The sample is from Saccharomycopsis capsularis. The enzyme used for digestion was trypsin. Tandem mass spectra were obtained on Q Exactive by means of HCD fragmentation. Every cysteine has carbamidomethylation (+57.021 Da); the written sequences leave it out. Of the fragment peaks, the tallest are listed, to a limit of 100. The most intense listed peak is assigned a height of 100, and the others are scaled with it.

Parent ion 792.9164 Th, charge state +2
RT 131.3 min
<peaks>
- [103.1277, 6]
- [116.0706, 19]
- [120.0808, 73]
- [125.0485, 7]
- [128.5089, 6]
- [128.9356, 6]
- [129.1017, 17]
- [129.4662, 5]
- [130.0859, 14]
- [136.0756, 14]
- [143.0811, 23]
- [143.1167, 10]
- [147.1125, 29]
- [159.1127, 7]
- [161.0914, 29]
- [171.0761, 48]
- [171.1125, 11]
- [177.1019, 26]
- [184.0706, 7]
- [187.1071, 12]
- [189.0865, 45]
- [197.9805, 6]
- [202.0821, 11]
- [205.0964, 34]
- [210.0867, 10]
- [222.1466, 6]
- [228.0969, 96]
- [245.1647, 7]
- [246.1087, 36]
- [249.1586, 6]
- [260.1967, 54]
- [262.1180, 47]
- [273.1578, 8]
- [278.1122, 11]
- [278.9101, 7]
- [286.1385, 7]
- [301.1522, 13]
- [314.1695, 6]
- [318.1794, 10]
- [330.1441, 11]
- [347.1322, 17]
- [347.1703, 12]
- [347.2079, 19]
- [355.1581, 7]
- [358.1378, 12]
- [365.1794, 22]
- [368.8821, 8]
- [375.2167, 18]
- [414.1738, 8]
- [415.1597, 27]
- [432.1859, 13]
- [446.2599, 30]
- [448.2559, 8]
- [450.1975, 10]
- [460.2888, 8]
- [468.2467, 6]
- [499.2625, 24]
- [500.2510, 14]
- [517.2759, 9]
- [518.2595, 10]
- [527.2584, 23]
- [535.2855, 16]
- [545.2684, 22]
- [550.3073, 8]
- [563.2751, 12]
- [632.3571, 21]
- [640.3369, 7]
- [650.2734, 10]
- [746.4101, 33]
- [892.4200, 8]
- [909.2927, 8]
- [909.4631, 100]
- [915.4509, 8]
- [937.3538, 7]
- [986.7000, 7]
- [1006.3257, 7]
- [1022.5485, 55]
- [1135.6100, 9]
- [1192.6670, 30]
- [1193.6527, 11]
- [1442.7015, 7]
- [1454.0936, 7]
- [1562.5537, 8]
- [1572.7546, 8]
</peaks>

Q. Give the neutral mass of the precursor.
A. 1583.818 Da, where the mass equals 2 times (m/z − 1.00728).

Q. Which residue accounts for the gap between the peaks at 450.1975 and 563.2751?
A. Gap of 113.0776 observed, consistent with residue mass 113.0841 for leucine or isoleucine (L/I).

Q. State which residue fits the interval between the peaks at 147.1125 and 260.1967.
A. The separation is 113.0842, consistent with leucine or isoleucine (L/I) at residue mass 113.0841.

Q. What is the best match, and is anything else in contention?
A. STGFGLIYNSVADLK - 99%

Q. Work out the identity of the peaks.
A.
  120.0808 immonium F
  129.1017 y1-H2O
  130.0859 y1-NH3
  136.0756 immonium Y
  143.1167 int GL-CO
  147.1125 y1
  159.1127 int SV-CO
  161.0914 a2
  171.0761 b2-H2O
  171.1125 int GL
  177.1019 int GF-CO
  184.0706 int NS-H2O
  187.1071 int SV
  189.0865 b2
  202.0821 int NS
  205.0964 int GF
  228.0969 b3-H2O
  246.1087 b3
  260.1967 y2
  262.1180 int GFG
  278.1122 int YN
  286.1385 int VAD
  301.1522 int NSV
  318.1794 int FGL
  375.2167 y3
  432.1859 b5-H2O
  446.2599 y4
  450.1975 b5
  535.2855 a6
  545.2684 b6-H2O
  563.2751 b6
  632.3571 y6
  746.4101 y7
  909.4631 y8
  1022.5485 y9
  1192.6670 y11

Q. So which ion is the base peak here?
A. That peak, m/z 909.4631, is y8: the last 8 residues (YNSVADLK), charge 1+.